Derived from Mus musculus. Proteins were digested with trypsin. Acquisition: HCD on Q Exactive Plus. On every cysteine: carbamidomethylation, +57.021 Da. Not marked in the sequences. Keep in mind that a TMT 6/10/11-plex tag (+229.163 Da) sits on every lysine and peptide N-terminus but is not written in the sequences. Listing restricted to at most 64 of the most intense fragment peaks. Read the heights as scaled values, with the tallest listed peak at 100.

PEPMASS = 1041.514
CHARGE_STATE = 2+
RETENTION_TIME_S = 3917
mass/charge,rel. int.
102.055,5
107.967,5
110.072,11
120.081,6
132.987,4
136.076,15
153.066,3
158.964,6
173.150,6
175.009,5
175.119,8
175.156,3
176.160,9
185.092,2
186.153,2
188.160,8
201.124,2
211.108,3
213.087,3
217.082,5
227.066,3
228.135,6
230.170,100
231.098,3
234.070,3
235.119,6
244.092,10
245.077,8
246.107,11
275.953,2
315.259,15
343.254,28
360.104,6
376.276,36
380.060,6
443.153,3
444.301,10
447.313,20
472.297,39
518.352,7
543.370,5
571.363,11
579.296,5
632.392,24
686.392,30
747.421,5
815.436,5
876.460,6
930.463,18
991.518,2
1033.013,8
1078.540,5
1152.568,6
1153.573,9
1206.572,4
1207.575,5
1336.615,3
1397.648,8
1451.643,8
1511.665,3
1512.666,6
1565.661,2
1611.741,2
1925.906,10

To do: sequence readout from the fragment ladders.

At charge 2+, a precursor m/z of 1041.514 gives a neutral mass of 2081.013 Da.

Reading the y ions from the C-terminus, with water plus a proton (19.018) as the start:
y1 376.276: +357.258 = K(+229.16)
y2 447.313: +71.037 = A
y3 518.352: +71.039 = A
y4 632.392: +114.040 = N
y5 747.421: +115.029 = D
y6 876.460: +129.039 = E
y8 1152.568: +276.108 = perhaps E + F (order unknown)
y 1511.665: +359.097 = an unresolved gap
Interval from the last y ion to the full peptide (MH+): 570.36 = an unresolved gap

b ladder, read from the N-terminal end, beginning with a proton (1.007):
b1 343.254: +342.247 = L/I with the terminal +229.16
b2 472.297: +129.043 = E
b3 571.363: +99.066 = V
b4 686.392: +115.029 = D
b5 815.436: +129.044 = E
b6 930.463: +115.027 = D
b8 1206.572: +276.109 = perhaps E + F (order unknown)

These steps get as far as LEVDED<276.109>EDNAAK, leaving the gaps open. Each L may be isoleucine.

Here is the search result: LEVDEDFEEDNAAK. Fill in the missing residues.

276.109 = FE (calculated 276.111)
The whole peptide comes to 2081.021 Da, against 2081.013 measured.

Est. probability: 0.99
Peak identities: {"376.276": "y_1 +K", "447.313": "y_2 +A", "518.352": "y_3 +A", "632.392": "y_4 +N", "747.421": "y_5 +D", "876.460": "y_6 +E", "1152.568": "y_8 +FE", "1511.665": "y_11 +DED", "343.254": "b_1 +L", "472.297": "b_2 +E", "571.363": "b_3 +V", "686.392": "b_4 +D", "815.436": "b_5 +E", "930.463": "b_6 +D", "1206.572": "b_8 +FE", "315.259": "a_1", "444.301": "a_2", "543.370": "a_3", "1033.013": "parent-17^2", "217.082": "internal DE-28", "227.066": "internal DE-18", "245.077": "internal DE", "360.104": "internal DED", "102.055": "imm E", "120.081": "imm F", "230.170": "intact tag", "1207.575": "b_8 isotope"}